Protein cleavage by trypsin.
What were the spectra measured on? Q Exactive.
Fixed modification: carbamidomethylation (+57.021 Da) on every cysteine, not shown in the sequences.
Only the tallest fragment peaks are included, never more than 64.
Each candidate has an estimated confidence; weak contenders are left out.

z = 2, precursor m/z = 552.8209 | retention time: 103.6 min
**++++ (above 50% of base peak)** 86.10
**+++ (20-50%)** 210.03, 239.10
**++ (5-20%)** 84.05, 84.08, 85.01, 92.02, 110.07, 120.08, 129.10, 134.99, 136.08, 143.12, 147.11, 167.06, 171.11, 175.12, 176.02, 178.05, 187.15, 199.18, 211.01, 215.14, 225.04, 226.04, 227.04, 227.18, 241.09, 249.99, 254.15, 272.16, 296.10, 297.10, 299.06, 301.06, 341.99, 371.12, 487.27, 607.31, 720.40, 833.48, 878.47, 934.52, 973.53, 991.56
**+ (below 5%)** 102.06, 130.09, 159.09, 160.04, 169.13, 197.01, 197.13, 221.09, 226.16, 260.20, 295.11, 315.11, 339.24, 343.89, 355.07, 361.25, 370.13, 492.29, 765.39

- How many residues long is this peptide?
  Residues: 10.

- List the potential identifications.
  IGTLLDMTLK
Match probability: 0.99
Also possible: none

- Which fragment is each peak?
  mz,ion
84.08,imm. K-NH3
86.10,imm. L/I
129.10,y1-H2O+
130.09,y1-NH3+
143.12,a2+
147.11,y1+
171.11,b2+
254.15,b3-H2O+
260.20,y2+
272.16,b3+
361.25,y3+
487.27,y9-H2O++
492.29,y4+
607.31,y5+
720.40,y6+
833.48,y7+
973.53,y9-H2O+
991.56,y9+